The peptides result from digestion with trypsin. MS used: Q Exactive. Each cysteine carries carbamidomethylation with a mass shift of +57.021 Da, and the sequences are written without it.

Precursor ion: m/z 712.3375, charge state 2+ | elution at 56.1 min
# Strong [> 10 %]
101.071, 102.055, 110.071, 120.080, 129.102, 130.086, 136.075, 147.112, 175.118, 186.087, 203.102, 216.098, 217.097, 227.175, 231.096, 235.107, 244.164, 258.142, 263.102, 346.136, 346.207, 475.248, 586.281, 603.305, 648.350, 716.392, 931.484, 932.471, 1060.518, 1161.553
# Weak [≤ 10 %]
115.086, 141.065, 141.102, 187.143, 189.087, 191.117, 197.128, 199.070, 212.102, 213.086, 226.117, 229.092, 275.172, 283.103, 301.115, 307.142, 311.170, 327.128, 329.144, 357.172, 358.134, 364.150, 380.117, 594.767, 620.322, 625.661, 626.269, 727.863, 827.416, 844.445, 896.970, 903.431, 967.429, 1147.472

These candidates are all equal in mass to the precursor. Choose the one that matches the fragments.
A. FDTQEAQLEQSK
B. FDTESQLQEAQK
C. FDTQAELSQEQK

(B)
Tally of matched b and y ions: 6 for A, 12 for B and 7 for C.

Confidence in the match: 99%
What each peak is:
* 101.071 = imm Q
* 102.055 = imm E
* 120.080 = imm F
* 129.102 = y1-H2O+
* 130.086 = y1-NH3+
* 147.112 = y1+
* 203.102 = TE-CO internal
* 213.086 = TE-H2O internal
* 216.098 = SQ internal
* 231.096 = TE internal
* 235.107 = a2+
* 258.142 = y2-NH3+
* 263.102 = b2+
* 275.172 = y2+
* 329.144 = QEA internal
* 346.136 = b3-H2O+
* 346.207 = y3+
* 364.150 = b3+
* 475.248 = y4+
* 586.281 = y5-NH3+
* 603.305 = y5+
* 716.392 = y6+
* 827.416 = y7-NH3+
* 844.445 = y7+
* 931.484 = y8+
* 1060.518 = y9+
* 1161.553 = y10+